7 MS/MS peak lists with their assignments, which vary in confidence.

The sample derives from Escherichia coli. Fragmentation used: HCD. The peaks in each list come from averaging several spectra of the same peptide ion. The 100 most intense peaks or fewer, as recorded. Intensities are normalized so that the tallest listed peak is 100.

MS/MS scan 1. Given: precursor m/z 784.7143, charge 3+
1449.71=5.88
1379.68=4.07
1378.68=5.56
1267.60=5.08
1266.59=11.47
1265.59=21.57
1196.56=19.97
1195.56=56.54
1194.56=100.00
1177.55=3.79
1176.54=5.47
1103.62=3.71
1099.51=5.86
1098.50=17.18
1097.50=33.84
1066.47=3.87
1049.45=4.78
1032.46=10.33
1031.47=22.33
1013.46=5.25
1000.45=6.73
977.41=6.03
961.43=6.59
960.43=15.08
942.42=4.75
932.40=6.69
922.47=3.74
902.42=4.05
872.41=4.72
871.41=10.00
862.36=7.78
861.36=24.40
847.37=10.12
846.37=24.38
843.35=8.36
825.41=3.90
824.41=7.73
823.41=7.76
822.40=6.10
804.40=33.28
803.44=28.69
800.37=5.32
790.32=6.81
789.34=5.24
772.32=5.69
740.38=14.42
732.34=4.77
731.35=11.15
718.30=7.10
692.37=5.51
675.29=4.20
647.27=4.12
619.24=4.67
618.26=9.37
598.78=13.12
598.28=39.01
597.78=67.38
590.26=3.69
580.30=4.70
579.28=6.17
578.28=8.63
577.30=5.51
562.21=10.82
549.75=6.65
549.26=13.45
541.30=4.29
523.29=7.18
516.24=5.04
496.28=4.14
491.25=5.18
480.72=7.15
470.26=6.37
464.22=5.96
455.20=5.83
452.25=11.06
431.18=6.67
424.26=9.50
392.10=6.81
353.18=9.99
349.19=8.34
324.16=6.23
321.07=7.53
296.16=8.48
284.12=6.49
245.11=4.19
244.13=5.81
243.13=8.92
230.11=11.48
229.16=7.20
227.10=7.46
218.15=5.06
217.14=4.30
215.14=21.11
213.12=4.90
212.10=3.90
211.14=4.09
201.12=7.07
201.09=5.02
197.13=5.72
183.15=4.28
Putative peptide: ELAGVAGC[Dioxidation]AVAIAPPEMYIDMAK
Estimated confidence: confident
Formula: C102H166N24O33S3 | Order not shown by the fragments: E1-L2, A3-V5, G7-V10, A22-K23
Fragment matches: 201.12 (y2-NH3); 215.14 (a2); 218.15 (y2); 227.10 (internal-PE); 243.13 (b2); 296.16 (b3-H2O); 324.16 (internal-PPE); 349.19 (y3); 353.18 (b4-H2O); 452.25 (b5-H2O); 455.20 (internal-PPEM); 464.22 (y4); 470.26 (b5); 523.29 (b6-H2O); 541.30 (b6); 549.26 (y9++); 549.75 (y9++ M+1); 577.30 (y5); 580.30 (b7-H2O); 597.78 (y10++); 598.28 (y10++ M+1); 598.78 (y10++ M+2); 618.26 (internal-PPEMY); 731.35 (internal-PPEMYI); 732.34 (internal-PPEMYI M+1); 740.38 (y6); 871.41 (y7); 872.41 (y7 M+1); 1000.45 (y8); 1097.50 (y9); 1098.50 (y9 M+1); 1099.51 (y9 M+2); 1176.54 (y10-H2O); 1177.55 (y10-H2O M+1); 1194.56 (y10); 1195.56 (y10 M+1); 1196.56 (y10 M+2); 1265.59 (y11); 1266.59 (y11 M+1); 1267.60 (y11 M+2); 1378.68 (y12); 1379.68 (y12 M+1); 1449.71 (y13)

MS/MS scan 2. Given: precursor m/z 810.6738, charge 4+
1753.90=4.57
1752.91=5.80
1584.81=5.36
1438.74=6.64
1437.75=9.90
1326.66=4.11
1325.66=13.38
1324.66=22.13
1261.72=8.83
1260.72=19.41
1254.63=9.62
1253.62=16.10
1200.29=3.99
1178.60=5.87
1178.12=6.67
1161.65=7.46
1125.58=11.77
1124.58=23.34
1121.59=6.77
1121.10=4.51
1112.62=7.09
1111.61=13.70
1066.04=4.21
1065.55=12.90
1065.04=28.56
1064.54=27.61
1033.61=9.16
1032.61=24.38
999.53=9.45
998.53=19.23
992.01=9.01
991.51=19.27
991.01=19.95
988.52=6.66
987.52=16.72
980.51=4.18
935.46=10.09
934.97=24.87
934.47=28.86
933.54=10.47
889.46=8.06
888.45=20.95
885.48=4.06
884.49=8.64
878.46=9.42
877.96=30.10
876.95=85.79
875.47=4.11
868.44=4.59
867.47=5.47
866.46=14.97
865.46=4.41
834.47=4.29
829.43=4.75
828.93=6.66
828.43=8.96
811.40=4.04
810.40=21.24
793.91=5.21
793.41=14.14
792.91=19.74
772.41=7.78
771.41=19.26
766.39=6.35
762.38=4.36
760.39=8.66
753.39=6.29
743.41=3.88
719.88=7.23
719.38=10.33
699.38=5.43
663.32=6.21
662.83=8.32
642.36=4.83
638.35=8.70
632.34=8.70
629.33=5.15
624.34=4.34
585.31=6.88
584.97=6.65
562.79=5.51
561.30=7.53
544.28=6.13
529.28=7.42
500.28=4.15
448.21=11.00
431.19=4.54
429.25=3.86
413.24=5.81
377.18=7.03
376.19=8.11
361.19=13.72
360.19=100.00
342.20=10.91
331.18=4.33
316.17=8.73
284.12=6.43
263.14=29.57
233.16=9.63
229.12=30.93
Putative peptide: VEIAGPGFINIFLDPAF[Deamidated]LAEHVQQALASDR
Estimated confidence: confident
Formula: C149H227N37O44 | Order not shown by the fragments: V1-E2, G5-G7, F12-F17, S28-R30
Fragment matches: 229.12 (b2); 284.12 (internal-DPA); 342.20 (b3); 376.19 (internal-FLD); 377.18 (y3); 413.24 (b4); 431.19 (y4-NH3); 448.21 (y4); 529.28 (internal-PGFIN); 561.30 (y5); 562.79 (y10++); 624.34 (b7); 632.34 (y6); 642.36 (internal-PGFINI); 662.83 (y12++); 663.32 (y12++ M+1); 719.38 (y13++); 719.88 (y13++ M+1); 743.41 (a8); 753.39 (b8-H2O); 760.39 (y7); 771.41 (b8); 772.41 (b8 M+1); 868.44 (y16-H2O++); 884.49 (b9); 885.48 (b9 M+1); 888.45 (y8); 889.46 (y8 M+1); 987.52 (y9); 988.52 (y9 M+1); 998.53 (b10); 999.53 (b10 M+1); 1111.61 (b11); 1112.62 (b11 M+1); 1121.59 (y20++); 1124.58 (y10); 1125.58 (y10 M+1); 1253.62 (y11); 1254.63 (y11 M+1); 1324.66 (y12); 1325.66 (y12 M+1); 1326.66 (y12 M+2); 1437.75 (y13); 1438.74 (y13 M+1)

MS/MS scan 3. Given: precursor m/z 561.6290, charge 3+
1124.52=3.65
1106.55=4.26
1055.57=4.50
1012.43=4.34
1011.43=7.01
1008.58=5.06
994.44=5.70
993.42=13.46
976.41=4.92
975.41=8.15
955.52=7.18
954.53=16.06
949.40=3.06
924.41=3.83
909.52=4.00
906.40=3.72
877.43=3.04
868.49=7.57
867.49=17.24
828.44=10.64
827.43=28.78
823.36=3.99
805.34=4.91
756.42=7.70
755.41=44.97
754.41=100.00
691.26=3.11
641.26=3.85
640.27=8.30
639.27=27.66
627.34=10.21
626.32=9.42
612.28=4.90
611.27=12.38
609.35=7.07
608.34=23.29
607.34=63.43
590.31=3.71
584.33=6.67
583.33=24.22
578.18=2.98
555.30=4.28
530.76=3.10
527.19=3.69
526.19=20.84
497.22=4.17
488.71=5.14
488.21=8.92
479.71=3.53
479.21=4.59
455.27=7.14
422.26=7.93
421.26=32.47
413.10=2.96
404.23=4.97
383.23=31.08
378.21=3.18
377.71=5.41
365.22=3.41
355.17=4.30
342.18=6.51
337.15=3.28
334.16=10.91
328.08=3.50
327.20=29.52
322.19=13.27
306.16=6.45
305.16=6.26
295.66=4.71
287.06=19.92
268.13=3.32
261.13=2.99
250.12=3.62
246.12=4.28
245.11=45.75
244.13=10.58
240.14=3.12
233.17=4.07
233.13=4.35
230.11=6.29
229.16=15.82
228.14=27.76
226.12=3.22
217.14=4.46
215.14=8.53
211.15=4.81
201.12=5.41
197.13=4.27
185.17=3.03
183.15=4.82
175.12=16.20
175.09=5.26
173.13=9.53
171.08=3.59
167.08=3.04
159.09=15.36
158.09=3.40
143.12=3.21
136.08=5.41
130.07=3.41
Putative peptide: LGC[Carbamidomethyl]LPSTSIFWVFR
Estimated confidence: confident
Formula: C80H119N19O19S | Order not shown by the fragments: L1-S6
Fragment matches: 143.12 (a2); 158.09 (y1-NH3); 159.09 (imm(W)); 175.12 (y1); 295.66 (y4-NH3++); 305.16 (y2-NH3); 322.19 (y2); 377.71 (y5++); 378.21 (y5++ M+1); 404.23 (y3-NH3); 421.26 (y3); 422.26 (y3 M+1); 590.31 (y4-NH3); 607.34 (y4); 608.34 (y4 M+1); 609.35 (y4 M+2); 754.41 (y5); 755.41 (y5 M+1); 756.42 (y5 M+2); 867.49 (y6); 868.49 (y6 M+1); 954.53 (y7); 955.52 (y7 M+1); 1055.57 (y8)

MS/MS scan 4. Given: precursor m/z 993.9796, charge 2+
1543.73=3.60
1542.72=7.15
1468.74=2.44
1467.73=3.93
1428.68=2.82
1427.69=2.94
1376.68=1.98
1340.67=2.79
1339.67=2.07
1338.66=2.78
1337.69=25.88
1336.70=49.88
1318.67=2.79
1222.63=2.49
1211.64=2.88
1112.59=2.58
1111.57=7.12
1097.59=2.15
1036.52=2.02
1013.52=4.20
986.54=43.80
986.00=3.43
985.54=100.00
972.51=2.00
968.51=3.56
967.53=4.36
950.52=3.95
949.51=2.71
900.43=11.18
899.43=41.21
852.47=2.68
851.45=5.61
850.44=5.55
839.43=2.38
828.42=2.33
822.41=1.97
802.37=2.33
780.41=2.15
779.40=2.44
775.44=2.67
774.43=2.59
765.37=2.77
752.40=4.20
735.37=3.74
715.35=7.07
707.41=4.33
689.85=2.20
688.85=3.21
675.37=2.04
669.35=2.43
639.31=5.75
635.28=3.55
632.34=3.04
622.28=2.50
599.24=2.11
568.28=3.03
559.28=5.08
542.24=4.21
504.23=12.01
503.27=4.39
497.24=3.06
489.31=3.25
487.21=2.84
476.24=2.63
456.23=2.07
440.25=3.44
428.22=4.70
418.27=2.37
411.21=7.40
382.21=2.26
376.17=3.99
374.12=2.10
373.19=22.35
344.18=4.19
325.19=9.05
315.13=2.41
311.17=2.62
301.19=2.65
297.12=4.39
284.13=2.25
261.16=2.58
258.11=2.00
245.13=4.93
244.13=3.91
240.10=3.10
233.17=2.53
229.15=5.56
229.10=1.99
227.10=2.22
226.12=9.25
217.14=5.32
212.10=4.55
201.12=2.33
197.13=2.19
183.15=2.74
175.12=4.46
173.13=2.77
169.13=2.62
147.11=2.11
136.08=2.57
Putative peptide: LMQMM[Oxidation]PQVLPSPDAMGPK
Estimated confidence: confident
Formula: C85H143N21O25S4 | Order not shown by the fragments: L1-M2, P6-Q7, V8-L9, P12-D13, A14-M15, G16-P17
Fragment matches: 147.11 (y1); 217.14 (a2); 245.13 (b2); 284.13 (internal-PDA); 301.19 (y3); 325.19 (internal-PQV); 373.19 (b3); 476.24 (a4); 487.21 (b4-NH3); 503.27 (y5); 504.23 (b4); 599.24 (internal-PSPDAM); 715.35 (y7); 802.37 (y8); 899.43 (y9); 900.43 (y9 M+1); 1111.57 (y11); 1112.59 (y11 M+1); 1222.63 (y12-NH3); 1318.67 (y13-H2O); 1336.70 (y13); 1337.69 (y13 M+1)

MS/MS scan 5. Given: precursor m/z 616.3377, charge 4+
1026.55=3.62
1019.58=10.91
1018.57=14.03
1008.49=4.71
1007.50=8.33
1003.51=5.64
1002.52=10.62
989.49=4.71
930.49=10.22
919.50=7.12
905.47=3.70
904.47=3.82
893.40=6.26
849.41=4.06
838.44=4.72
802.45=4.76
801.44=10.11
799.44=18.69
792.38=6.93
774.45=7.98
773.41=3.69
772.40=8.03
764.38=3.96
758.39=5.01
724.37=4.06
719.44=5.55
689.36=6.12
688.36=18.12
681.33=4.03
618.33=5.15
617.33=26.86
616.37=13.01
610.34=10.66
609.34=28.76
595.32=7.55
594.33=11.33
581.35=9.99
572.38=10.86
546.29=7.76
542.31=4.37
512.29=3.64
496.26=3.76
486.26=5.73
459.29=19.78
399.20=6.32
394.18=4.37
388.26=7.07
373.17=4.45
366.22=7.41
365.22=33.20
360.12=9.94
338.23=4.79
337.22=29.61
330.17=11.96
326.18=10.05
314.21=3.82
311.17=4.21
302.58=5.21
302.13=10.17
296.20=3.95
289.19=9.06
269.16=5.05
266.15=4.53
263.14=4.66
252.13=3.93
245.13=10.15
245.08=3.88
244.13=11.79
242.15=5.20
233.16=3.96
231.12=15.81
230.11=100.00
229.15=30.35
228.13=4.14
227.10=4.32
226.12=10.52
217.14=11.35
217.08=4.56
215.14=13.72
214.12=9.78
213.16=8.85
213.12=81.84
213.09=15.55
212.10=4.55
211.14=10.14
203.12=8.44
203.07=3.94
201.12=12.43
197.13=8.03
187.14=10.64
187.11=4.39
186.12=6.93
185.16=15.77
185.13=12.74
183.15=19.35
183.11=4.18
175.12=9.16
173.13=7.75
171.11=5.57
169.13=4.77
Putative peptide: IVTLDIPGKPWDTPQLAAELER
Estimated confidence: probable
Formula: C112H180N28O34 | Order not shown by the fragments: I1-V2, L4-D5, P7-T13, P14-Q15, E19-E21
Fragment matches: 175.12 (y1); 185.16 (a2); 213.16 (b2); 296.20 (b3-H2O); 314.21 (b3); 542.31 (b5); 546.29 (y4); 688.36 (y6); 689.36 (y6 M+1); 801.44 (y7); 802.45 (y7 M+1); 904.47 (y16++); 1026.55 (y9)

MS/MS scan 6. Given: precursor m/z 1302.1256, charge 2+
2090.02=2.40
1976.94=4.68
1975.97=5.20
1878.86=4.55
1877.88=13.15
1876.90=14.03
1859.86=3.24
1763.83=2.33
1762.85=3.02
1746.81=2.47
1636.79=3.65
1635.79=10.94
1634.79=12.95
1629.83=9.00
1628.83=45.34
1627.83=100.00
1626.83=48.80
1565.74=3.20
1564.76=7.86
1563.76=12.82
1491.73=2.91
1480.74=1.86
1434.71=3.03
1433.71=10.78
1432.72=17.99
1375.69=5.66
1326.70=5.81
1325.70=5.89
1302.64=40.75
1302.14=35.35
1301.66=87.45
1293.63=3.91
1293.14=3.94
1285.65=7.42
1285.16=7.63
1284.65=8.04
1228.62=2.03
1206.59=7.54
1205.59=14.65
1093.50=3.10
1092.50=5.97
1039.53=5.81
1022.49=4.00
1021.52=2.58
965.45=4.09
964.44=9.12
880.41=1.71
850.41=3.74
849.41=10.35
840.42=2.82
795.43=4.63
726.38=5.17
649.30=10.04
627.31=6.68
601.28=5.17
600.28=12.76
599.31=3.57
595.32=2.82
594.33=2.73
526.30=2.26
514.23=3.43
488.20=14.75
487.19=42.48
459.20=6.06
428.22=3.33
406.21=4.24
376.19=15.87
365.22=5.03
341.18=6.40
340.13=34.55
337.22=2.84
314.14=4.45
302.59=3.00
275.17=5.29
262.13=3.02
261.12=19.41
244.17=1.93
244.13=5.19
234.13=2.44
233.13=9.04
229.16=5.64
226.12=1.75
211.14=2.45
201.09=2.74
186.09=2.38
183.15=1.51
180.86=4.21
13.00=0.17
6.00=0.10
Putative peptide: AEGQQLVNQ[Deamidated]AMGGILQDSINEMGAK
Estimated confidence: likely
Not ruled out: AEGQQLVN[Deamidated]QAMGGILQDSINEMGAK, unlikely
Fragment matches, assuming the first: 201.09 (b2); 275.17 (y3); 314.14 (internal-GQQ); 406.21 (y4); 514.23 (b5); 599.31 (a6); 627.31 (b6); 649.30 (y6); 726.38 (b7); 840.42 (b8); 849.41 (y8); 850.41 (y8 M+1); 964.44 (y9); 965.45 (y9 M+1); 1022.49 (b10-H2O); 1092.50 (y10); 1093.50 (y10 M+1); 1205.59 (y11); 1206.59 (y11 M+1); 1293.14 (parent-H2O++); 1293.63 (parent-H2O++ M+1); 1302.14 (parent++); 1302.64 (parent++ M+1); 1375.69 (y13); 1432.72 (y14); 1433.71 (y14 M+1); 1434.71 (y14 M+2); 1563.76 (y15); 1564.76 (y15 M+1); 1565.74 (y15 M+2); 1634.79 (y16); 1635.79 (y16 M+1); 1636.79 (y16 M+2); 1746.81 (y17-NH3); 1859.86 (y18-H2O); 1976.94 (y19); 2090.02 (y20)

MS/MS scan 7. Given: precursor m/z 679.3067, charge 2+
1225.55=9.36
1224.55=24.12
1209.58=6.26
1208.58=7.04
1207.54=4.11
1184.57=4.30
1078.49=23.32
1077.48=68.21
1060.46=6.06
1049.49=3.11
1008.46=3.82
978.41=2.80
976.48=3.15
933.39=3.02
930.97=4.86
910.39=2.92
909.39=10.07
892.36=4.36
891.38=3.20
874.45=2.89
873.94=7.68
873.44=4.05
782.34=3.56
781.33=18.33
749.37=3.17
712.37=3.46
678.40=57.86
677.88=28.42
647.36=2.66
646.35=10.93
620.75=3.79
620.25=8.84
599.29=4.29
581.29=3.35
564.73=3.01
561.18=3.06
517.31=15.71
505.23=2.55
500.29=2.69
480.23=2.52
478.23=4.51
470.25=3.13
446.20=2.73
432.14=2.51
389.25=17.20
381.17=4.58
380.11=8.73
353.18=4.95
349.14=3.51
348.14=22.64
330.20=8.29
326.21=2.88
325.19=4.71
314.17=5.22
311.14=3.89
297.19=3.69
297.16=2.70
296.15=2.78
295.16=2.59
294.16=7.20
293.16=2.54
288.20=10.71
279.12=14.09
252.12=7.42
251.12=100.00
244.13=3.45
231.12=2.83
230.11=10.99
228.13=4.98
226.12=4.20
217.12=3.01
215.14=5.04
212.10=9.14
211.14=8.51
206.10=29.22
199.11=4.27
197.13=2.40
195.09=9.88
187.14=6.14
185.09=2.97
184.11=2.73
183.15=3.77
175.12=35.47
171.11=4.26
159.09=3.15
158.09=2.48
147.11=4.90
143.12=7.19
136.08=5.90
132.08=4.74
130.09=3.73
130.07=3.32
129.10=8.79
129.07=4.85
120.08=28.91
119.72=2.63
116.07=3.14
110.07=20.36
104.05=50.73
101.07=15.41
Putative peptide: MFCVQCEQTIR
Estimated confidence: confident
Formula: C56H92N16O17S3 | Order not shown by the fragments: M1-F2, V4-Q5
Fragment matches: 101.07 (imm(Q)); 104.05 (imm(M)); 120.08 (imm(F)); 158.09 (y1-NH3); 175.12 (y1); 251.12 (a2); 252.12 (a2 M+1); 279.12 (b2); 288.20 (y2); 389.25 (y3); 480.23 (y8-NH3++); 500.29 (y4-NH3); 517.31 (y4); 646.35 (y5); 647.36 (y5 M+1); 749.37 (y6); 976.48 (y8)